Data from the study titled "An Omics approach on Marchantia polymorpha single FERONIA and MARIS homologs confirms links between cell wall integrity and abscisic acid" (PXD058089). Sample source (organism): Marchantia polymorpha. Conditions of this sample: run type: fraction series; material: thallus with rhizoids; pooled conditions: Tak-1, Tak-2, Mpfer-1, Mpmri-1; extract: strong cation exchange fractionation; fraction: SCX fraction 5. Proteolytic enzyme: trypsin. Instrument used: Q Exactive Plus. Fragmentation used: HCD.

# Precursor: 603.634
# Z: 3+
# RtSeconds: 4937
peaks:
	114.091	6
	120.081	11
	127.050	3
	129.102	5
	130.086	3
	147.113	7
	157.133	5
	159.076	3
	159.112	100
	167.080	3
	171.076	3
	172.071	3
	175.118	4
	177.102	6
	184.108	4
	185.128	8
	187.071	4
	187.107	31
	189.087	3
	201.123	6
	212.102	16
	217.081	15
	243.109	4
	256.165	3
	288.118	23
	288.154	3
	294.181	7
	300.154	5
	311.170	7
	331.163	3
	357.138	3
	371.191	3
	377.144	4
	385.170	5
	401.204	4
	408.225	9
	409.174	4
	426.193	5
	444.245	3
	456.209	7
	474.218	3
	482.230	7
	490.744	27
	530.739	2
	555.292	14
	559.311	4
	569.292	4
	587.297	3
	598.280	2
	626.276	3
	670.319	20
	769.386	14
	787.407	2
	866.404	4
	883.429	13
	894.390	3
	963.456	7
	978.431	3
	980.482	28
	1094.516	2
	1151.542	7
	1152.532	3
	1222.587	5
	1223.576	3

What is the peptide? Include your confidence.
SVTDALAGNPNVDFNFK, probability 99%

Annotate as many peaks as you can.
120.081 (imm(F)), 129.102 (y1-H2O), 130.086 (y1-NH3), 147.113 (y1), 157.133 (AL-CO internal), 159.076 (DA-CO internal), 159.112 (a2), 172.071 (GN internal), 184.108 (NP-CO internal), 185.128 (AL internal), 187.071 (DA internal), 187.107 (b2), 189.087 (TD-CO internal), 201.123 (VT internal), 212.102 (NP internal), 217.081 (TD internal), 243.109 (AGN internal), 256.165 (ALA internal), 288.118 (TDA internal), 288.154 (b3), 294.181 (y2), 300.154 (DAL internal), 311.170 (PNV internal), 371.191 (DALA internal), 377.144 (DFN internal), 385.170 (b4-H2O), 401.204 (TDAL internal), 408.225 (y3), 456.209 (b5-H2O), 474.218 (b5), 482.230 (y8-NH3 2+), 490.744 (y8 2+), 555.292 (y4), 559.311 (a6), 569.292 (b6-H2O), 587.297 (b6), 670.319 (y5), 769.386 (y6), 866.404 (y7-NH3), 883.429 (y7), 963.456 (y8-NH3), 980.482 (y8), 1094.516 (y9), 1151.542 (y10), 1222.587 (y11)

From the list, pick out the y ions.
y1, y2, y3, y4, y5, y6, y7, y8, y9, y10 and y11.

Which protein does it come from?
Ycf54-like protein (AXG93_2931s1720, A0A176VVZ6), residues 326 to 342 (not unique: other genes encoding it, 1).

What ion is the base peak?
m/z 159.112, ion a2, the first 2 residues (SV), charge 1+, minus CO.

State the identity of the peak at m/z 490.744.
That peak, m/z 490.744, is y8 2+: the last 8 residues (PNVDFNFK), charge 2+.